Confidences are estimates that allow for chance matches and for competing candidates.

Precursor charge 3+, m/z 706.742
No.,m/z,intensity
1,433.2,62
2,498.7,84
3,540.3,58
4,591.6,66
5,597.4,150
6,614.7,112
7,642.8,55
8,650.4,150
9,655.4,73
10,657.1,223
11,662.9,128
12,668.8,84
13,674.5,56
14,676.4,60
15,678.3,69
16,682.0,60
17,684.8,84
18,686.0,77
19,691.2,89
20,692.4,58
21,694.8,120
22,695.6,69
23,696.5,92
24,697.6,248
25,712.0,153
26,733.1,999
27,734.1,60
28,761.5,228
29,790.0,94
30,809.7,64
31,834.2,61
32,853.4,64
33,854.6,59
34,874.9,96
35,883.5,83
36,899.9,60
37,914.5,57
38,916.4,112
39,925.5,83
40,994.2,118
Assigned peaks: y5 (540.3), y6 (597.4), y7 (696.5), b6 (883.5), b9++ (591.6), b10++ (655.4), b11++ (712.0), b12++ (761.5), b13++ (790.0), b15++ (874.9), b16++ (925.5), b17++ (994.2)
Candidate peptides: {"[+229.1629]-LPSLDQLQGQLVGGLTHL": "90%"}
Mods: a TMT 6/10/11-plex tag on the N-terminus; Theoretical neutral mass: 2117.2047 Da; Backbone bonds with an ion: 9 of 17; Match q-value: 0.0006; Species: Mus musculus; Neutral mass: 2117.204 Da; Specificity: one end was not made by the enzyme

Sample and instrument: organism=Mus musculus. Sample conditions: material: liver; strain: Collaborative Cross inbred strains (mixed); mixed: 10 Collaborative Cross mice of both sexes plus pooled reference channel. For digestion, trypsin was used. Acquired on Orbitrap Fusion Lumos with CID. Fragment m/z values are accurate only to about 0.5.